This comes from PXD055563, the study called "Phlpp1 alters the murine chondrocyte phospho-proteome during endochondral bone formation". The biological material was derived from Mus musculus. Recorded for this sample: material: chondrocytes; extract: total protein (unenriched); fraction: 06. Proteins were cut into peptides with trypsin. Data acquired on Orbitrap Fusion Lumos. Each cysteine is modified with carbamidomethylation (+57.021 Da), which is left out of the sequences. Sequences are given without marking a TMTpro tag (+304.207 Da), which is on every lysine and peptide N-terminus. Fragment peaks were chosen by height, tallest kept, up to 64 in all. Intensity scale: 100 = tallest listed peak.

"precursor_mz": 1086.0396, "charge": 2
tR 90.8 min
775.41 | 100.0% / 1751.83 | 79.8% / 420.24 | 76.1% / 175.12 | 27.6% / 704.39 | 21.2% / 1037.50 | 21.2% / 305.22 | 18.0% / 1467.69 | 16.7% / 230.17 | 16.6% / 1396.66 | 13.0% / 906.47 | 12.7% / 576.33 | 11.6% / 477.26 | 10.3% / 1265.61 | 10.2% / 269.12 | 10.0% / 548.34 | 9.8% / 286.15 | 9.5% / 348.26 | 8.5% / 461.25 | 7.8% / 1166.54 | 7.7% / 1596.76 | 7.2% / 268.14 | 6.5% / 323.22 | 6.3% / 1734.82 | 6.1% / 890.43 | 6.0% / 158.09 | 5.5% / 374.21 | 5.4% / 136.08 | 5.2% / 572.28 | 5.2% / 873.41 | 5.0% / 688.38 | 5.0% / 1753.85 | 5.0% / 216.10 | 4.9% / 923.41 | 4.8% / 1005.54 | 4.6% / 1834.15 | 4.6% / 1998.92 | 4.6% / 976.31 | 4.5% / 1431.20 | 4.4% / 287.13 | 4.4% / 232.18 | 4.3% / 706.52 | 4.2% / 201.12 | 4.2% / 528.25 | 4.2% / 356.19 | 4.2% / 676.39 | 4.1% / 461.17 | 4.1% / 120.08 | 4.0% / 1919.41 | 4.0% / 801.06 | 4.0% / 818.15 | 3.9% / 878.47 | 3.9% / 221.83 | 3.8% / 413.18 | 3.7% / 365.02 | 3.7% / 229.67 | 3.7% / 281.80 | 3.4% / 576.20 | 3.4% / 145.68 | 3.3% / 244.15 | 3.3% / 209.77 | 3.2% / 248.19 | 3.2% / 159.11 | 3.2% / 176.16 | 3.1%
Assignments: 175.12 = y1 +R, 374.21 = y3 +AQ, 461.25 = y4 +S, 688.38 = y6 +VQ, 775.41 = y7 +S, 890.43 = y8 +D, 1037.50 = y9 +F, 1166.54 = y10 +E, 1265.61 = y11 +V, 1467.69 = y13 +AM, 1751.83 = y16 +GVQ, 420.24 = b1 +N(deam), 477.26 = b2 +G, 576.33 = b3 +V, 704.39 = b4 +Q, 906.47 = b6 +AM, 1005.54 = b7 +V, 158.09 = y1-NH3, 286.15 = y2-NH3, 572.28 = y5-NH3, 873.41 = y8-NH3, 1734.82 = y16-NH3, 548.34 = a3, 676.39 = a4, 878.47 = a6, 216.10 = int QS, 269.12 = int QSA-H2O, 287.13 = int QSA, 356.19 = int GVQA, 120.08 = imm(F), 305.22 = cleaved tag
Match: N(deam)GVQAMVEFDSVQSAQR, secure
Modifications: deamidation on N1
Elemental formula: C85[13C]7H148N24[15N]2O32S
Protein: Heterogeneous nuclear ribonucleoprotein L (Hnrnpl, Q8R081)
Residues the ladder does not order: A5-M6, V12-Q13, A15-Q16